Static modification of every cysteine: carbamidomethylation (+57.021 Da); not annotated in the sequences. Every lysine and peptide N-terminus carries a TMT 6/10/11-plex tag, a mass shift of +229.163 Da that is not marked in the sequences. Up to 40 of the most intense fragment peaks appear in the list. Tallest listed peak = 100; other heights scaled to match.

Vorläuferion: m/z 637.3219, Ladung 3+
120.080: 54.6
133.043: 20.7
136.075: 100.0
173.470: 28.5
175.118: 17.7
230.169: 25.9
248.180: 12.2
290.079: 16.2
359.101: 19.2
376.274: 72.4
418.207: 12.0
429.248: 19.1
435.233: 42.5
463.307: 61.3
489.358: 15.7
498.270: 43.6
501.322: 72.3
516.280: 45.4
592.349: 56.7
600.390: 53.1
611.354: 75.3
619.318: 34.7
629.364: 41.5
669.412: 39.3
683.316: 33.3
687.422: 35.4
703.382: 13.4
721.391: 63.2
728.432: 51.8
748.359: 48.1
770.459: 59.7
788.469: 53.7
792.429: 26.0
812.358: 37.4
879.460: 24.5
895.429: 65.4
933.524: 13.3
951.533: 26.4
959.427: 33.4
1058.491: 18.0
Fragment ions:
* 175.12 = y1 +R
* 435.23 = y3 +PY
* 683.32 = y5 +TM[Oxidation]
* 812.36 = y6 +E
* 959.43 = y7 +F
* 501.32 = b3 +ISA
* 600.39 = b4 +V
* 687.42 = b5 +S
* 788.47 = b6 +T
* 951.53 = b7 +Y
* 418.21 = y3-NH3
* 619.32 = y5-CH4SO
* 748.36 = y6-CH4SO
* 895.43 = y7-CH4SO
* 1058.49 = y8-CH4SO
* 669.41 = b5-H2O
* 770.46 = b6-H2O
* 933.52 = b7-H2O
* 120.08 = immonium F
* 136.08 = immonium Y
* 230.17 = cleaved tag
Match: ISAVSTYFETM[Oxidation]PYR [very high, 99%]
Mods: oxidation on M11
Chemical formula: C84[13C]4H133N18[15N]O26S
Calculated monoisotopic mass: 1908.9494 Da
Error: -2.9 ppm
Matched intensity: 55%
Bond coverage: 9 of 13
From protein: Serine hydroxymethyltransferase (CTHT_0016310, G0S282)
Position in protein: 159-172
Observed mass: 1908.944 Da
Order taken from the database: I1-A3, T10-M11, P12-Y13

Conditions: Biological source: Thermochaetoides thermophila. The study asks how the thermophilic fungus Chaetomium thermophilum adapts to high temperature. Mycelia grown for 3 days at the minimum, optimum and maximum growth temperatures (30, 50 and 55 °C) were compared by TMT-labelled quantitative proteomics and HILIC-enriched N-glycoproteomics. Conditions of this sample: strain: CGMCC 3.17990; material: mycelium; medium: CCM medium; time: 3 days growth; temperature: 30, 50 and 55 °C mixed in one TMT set; fraction: 6. Enzymatic digestion was performed using trypsin. MS/MS on Q Exactive Plus, fragmentation by HCD.